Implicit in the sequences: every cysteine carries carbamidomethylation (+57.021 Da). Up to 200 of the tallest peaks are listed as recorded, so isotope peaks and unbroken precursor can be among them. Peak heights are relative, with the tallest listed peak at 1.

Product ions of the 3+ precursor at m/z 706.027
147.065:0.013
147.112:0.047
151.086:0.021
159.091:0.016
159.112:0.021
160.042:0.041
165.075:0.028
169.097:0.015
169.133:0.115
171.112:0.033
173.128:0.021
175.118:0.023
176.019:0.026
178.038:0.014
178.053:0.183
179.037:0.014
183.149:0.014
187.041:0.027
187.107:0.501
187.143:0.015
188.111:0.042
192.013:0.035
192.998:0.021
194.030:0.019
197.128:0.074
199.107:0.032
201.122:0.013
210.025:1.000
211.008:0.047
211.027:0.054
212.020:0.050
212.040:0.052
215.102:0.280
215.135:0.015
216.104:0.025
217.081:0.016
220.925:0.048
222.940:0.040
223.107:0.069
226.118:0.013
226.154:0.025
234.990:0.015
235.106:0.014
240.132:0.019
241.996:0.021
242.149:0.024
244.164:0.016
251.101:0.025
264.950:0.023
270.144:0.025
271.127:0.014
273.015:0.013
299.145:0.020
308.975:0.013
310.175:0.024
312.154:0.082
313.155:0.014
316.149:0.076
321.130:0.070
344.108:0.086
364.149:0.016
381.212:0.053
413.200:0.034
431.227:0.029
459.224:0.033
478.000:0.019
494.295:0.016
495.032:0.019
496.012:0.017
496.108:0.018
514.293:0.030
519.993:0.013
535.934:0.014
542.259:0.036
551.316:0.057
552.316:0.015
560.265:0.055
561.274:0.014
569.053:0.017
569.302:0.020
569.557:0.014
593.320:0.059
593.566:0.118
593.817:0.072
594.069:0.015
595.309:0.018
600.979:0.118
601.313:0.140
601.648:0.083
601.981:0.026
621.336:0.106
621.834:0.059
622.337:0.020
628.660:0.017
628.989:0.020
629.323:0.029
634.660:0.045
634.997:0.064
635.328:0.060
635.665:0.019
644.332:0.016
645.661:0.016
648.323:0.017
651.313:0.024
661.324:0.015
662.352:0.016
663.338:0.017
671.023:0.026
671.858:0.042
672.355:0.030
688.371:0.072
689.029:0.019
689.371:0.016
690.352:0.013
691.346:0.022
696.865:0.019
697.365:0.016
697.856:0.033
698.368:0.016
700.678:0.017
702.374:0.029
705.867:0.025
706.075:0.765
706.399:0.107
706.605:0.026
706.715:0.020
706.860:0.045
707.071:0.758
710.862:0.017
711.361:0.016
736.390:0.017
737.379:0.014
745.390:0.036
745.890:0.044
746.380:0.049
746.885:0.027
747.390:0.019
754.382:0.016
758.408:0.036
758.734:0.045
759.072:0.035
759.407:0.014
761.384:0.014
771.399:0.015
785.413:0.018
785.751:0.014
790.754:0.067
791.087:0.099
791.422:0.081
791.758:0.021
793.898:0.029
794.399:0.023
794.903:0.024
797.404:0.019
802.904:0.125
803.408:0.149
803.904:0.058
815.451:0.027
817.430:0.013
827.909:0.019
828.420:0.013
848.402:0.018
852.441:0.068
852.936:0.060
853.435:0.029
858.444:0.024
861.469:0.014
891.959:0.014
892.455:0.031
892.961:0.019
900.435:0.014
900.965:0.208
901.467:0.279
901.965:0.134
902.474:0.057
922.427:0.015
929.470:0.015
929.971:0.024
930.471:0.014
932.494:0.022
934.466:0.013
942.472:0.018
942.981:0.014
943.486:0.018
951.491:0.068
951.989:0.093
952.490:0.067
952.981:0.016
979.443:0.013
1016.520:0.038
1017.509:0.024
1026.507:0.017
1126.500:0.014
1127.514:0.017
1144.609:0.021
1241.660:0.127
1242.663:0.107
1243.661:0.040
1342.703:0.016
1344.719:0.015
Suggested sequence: DVTPVDFTPKDNVHGLAYK (prob. 99%)
Molecular formula: C96H146N24O30; Calculated monoisotopic mass: 2115.0637 Da; Protein match: G patch domain-containing protein 1 (GPATCH1, Q9BRR8); Residues: 221-239; Protein's organism: Homo sapiens; Neutral mass: 2115.059 Da
Fragment annotation: 147.112 = y1, 187.107 = a2, 188.111 = a2 isotope, 215.102 = b2, 216.104 = b2 isotope, 242.149 = internal GLA, 310.175 = y2, 312.154 = internal PVD, 313.155 = internal PVD isotope, 316.149 = b3, 364.149 = internal DFT, 381.212 = y3, 413.200 = b4, 459.224 = internal PVDF, 494.295 = y4, 551.316 = y5, 552.316 = y5 isotope, 600.979 = y16+++, 601.313 = y16+++ isotope, 601.648 = y16+++ 2nd isotope, 601.981 = y16+++ 3rd isotope, 621.336 = y11++, 621.834 = y11++ isotope, 622.337 = y11++ 2nd isotope, 634.660 = y17+++, 634.997 = y17+++ isotope, 635.328 = y17+++ 2nd isotope, 635.665 = y17+++ 3rd isotope, 663.338 = y12-NH3++, 671.858 = y12++, 672.355 = y12++ isotope, 688.371 = y6, 689.371 = y6 isotope, 691.346 = internal PKDNVH, 736.390 = y13-H2O++, 745.390 = y13++, 745.890 = y13++ isotope, 793.898 = y14-H2O++, 794.399 = y14-H2O++ isotope, 794.903 = y14-H2O++ 2nd isotope, 802.904 = y14++, 803.408 = y14++ isotope, 803.904 = y14++ 2nd isotope, 852.441 = y15++, 852.936 = y15++ isotope, 853.435 = y15++ 2nd isotope, 891.959 = y16-H2O++, 892.455 = y16-NH3++, 892.961 = y16-NH3++ isotope, 900.965 = y16++, 901.467 = y16++ isotope, 901.965 = y16++ 2nd isotope, 902.474 = y16++ 3rd isotope, 951.491 = y17++, 951.989 = y17++ isotope, 952.490 = y17++ 2nd isotope, 1016.520 = y9, 1144.609 = y10, 1241.660 = y11, 1242.663 = y11 isotope, 1243.661 = y11 2nd isotope, 1342.703 = y12

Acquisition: The study's record names Homo sapiens and Mus musculus. The peptides come from proteins digested with trypsin. What were the spectra measured on? Q Exactive.